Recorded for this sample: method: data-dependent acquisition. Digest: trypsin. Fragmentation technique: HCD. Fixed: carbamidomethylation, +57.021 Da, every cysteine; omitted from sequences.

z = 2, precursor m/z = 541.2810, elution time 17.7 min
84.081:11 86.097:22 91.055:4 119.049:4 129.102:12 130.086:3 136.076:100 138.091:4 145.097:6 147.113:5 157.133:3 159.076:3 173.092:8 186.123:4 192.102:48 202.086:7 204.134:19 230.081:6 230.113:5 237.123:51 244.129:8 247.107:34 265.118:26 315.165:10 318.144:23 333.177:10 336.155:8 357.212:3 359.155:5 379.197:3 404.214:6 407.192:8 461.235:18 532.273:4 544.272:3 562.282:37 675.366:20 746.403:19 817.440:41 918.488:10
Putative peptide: YTAAITGAEGK
Certainty: 99%
Calculated mass: 1080.5451 Da | Precursor mass error: +2.1 ppm | Backbone bonds with an ion: 10 of 10 | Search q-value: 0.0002
Fragment assignments: 147.113 [y1] | 204.134 [y2] | 333.177 [y3] | 404.214 [y4] | 461.235 [y5] | 562.282 [y6] | 675.366 [y7] | 746.403 [y8] | 817.440 [y9] | 918.488 [y10] | 265.118 [b2] | 336.155 [b3] | 407.192 [b4] | 129.102 [y1-18] | 130.086 [y1-17] | 186.123 [y2-18] | 315.165 [y3-18] | 544.272 [y6-18] | 247.107 [b2-18] | 318.144 [b3-18] | 237.123 [a2] | 379.197 [a4] | 532.273 [precursor-18^2] | 145.097 [int. TA-28] | 159.076 [int. TG] | 173.092 [int. TA] | 230.113 [int. TGA] | 244.129 [int. TAA] | 357.212 [int. TAAI] | 359.155 [int. TGAE] | 84.081 [Imm-K-17] | 86.097 [Imm-L/I] | 136.076 [Imm-Y]